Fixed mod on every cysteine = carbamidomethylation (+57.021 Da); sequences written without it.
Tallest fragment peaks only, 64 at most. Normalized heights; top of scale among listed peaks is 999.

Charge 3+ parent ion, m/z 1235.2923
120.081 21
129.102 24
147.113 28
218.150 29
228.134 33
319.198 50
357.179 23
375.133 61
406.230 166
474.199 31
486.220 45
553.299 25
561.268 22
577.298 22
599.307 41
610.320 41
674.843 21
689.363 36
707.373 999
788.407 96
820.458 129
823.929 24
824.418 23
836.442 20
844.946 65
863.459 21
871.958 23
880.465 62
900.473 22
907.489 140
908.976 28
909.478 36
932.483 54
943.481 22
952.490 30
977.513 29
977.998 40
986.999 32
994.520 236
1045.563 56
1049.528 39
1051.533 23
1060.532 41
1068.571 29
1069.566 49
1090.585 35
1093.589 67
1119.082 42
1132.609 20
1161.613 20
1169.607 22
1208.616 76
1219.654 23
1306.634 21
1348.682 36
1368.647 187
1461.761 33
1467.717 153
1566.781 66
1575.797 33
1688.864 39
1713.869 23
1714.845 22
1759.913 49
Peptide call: LDQELPHVLSSELNLAGSSFVVCDVSSLPGFSTAK, firm, 99%
Modified residues: only the fixed ones
Monoisotopic mass: 3702.8451 Da
Precursor error: +2.7 ppm
Explained intensity: 88%
Observed mass: 3702.855 Da
Labelled peaks:
120.081 21 imm. F
129.102 24 y(1)-H2O
147.113 28 y(1)
218.150 29 y(2)
228.134 33 int(LN)
319.198 50 y(3)
357.179 23 b(3)
375.133 61 int(VCD)
406.230 166 y(4)
474.199 31 int(VVCD)
486.220 45 b(4)
553.299 25 y(5)
561.268 22 int(PGFSTA)
577.298 22 ?
599.307 41 b(5)
610.320 41 y(6)
674.843 21 b(12)²⁺
689.363 36 y(7)-H2O
707.373 999 y(7)
788.407 96 b(14)²⁺
820.458 129 y(8)
823.929 24 ?
824.418 23 ?
836.442 20 b(15)-NH3²⁺
844.946 65 b(15)²⁺
863.459 21 ?
871.958 23 b(16)-NH3²⁺
880.465 62 b(16)²⁺
900.473 22 ?
907.489 140 y(9)
908.976 28 b(17)²⁺
909.478 36 b(17)²⁺+i
932.483 54 b(8)
943.481 22 b(18)-H2O²⁺
952.490 30 b(18)²⁺
977.513 29 ?
977.998 40 ?
986.999 32 b(19)-H2O²⁺
994.520 236 y(10)
1045.563 56 b(9)
1049.528 39 ?
1051.533 23 ?
1060.532 41 b(20)-H2O²⁺
1068.571 29 ?
1069.566 49 ?
1090.585 35 ?
1093.589 67 y(11)
1119.082 42 b(21)²⁺
1132.609 20 b(10)
1161.613 20 ?
1169.607 22 ?
1208.616 76 y(12)
1219.654 23 ?
1306.634 21 ?
1348.682 36 b(12)
1368.647 187 y(13)
1461.761 33 b(13)
1467.717 153 y(14)
1566.781 66 y(15)
1575.797 33 b(14)
1688.864 39 ?
1713.869 23 y(16)
1714.845 22 ?
1759.913 49 b(16)

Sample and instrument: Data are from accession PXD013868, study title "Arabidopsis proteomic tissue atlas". This one is from Arabidopsis thaliana. Conditions of this sample: strain: Columbia-0; genotype: wild type. Digestion enzyme: trypsin. Acquisition details: instrument Q Exactive HF, fragmentation HCD.